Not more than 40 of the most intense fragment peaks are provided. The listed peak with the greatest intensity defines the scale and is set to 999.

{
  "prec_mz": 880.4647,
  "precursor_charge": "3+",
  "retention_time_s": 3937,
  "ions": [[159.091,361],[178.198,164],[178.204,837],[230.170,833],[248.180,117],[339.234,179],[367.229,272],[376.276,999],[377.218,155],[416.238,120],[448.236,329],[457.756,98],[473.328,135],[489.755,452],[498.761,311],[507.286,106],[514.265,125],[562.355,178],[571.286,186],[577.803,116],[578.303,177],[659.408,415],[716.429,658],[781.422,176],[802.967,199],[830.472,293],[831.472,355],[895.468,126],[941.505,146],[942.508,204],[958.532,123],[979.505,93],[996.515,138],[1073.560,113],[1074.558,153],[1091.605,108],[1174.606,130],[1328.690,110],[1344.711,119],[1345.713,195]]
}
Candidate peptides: {"[TMT6plex]-HM[Oxidation]GPLNTWIGLTDQNGPWK[TMT6plex]": "99%"}
Mass error: -0.3 ppm
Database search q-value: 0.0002
Protein's organism: Mus musculus
Measured neutral mass: 2638.372 Da
Stretches of unproven order: P4-L5, W8-I9, G10-L11
What each peak is: 376.276 = y1; 230.170 = tag ion; 716.429 = y4; 489.755 = b7-H2O 2+; 659.408 = y3; 159.091 = W immonium; 831.472 = b6-CH4SO; 448.236 = b6 2+; 498.761 = b7 2+; 830.472 = y5; 367.229 = b1; 1345.713 = y10 13C; 571.286 = b3; 339.234 = a1; 562.355 = y2; 781.422 = b5; 941.505 = y6-NH3; 996.515 = b7; 1174.606 = y8; 895.468 = b6; 514.265 = b2; 958.532 = y6; 1344.711 = y10; 1073.560 = y7; 507.286 = b3-CH4SO

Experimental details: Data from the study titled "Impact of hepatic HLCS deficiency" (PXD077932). Sample organism: Mus musculus. The sample: run type: fraction series; material: liver; genotype: Hlcs floxed; time: 24 h fasted; tmt mix: eGFP-injected control and iCre-injected Hlcs liver knockout; fraction: 11. Proteins were digested with trypsin. The instrument in this experiment was Orbitrap Fusion Lumos; ions were fragmented by HCD.